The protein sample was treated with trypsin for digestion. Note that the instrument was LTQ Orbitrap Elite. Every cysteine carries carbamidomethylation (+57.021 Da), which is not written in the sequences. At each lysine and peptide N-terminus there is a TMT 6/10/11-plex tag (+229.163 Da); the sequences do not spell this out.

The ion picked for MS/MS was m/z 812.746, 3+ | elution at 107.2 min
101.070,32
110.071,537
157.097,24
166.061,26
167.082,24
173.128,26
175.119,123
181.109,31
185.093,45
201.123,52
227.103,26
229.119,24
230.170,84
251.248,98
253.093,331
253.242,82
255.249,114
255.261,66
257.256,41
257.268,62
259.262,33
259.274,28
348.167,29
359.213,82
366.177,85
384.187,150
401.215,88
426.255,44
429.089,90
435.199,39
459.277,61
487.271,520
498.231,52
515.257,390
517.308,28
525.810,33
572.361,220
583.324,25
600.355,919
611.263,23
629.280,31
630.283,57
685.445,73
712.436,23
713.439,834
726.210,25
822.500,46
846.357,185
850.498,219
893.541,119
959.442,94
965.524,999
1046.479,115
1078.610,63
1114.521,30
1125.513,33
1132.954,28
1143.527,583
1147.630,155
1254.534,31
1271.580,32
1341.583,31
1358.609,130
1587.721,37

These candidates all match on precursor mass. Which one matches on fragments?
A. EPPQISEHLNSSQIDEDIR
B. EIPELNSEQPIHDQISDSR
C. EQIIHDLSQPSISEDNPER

EQIIHDLSQPSISEDNPER, labeled C. Tally of matched b and y ions: 2 for A, 2 for B and 18 for C.

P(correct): 99%
Peaks accounted for:
mz,ion
175.12,y1
401.22,y3
515.26,y4
630.28,y5
846.36,y7
959.44,y8
1046.48,y9
1143.53,y10
1271.58,y11
1358.61,y12
359.21,b1
487.27,b2
600.36,b3
713.44,b4
850.50,b5
965.52,b6
1078.61,b7
583.32,b8 2+
384.19,y3-NH3
498.23,y4-NH3
1125.51,y10-H2O
1341.58,y12-NH3
1147.63,b8-H2O
459.28,a2
572.36,a3
685.45,a4
822.50,a5
157.10,int PS-CO
167.08,int PS-H2O
173.13,int LS-CO
185.09,int PS
201.12,int LS
227.10,int PE
229.12,int DL
253.09,int HD
366.18,int IHD
629.28,int PSISED
101.07,immonium Q
110.07,immonium H
230.17,whole tag